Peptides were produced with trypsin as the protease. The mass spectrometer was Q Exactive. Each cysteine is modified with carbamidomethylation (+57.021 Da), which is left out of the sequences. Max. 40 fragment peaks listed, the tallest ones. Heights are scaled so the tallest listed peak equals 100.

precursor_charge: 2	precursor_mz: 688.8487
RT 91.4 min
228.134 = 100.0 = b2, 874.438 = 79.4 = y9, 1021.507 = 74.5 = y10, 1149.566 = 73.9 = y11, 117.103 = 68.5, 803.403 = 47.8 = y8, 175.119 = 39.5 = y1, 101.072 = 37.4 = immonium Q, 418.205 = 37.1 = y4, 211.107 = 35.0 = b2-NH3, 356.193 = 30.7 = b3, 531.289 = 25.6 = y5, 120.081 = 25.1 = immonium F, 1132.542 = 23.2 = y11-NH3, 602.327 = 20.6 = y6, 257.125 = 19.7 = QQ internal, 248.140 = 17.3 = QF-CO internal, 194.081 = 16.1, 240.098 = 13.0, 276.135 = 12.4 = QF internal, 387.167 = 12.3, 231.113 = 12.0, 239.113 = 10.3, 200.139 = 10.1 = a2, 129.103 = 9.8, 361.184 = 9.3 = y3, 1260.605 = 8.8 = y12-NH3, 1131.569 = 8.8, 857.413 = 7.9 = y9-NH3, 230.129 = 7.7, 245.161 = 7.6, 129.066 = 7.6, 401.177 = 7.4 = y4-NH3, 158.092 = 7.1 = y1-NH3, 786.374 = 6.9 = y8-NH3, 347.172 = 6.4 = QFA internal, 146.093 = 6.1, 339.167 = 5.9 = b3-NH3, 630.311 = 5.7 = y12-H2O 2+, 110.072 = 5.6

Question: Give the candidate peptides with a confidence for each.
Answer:
#1 VQQFANSALGGER: 0.99

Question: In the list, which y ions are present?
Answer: y1, y3, y4, y5, y6, y8, y9, y10 and y11.

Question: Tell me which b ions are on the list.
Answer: b2 and b3.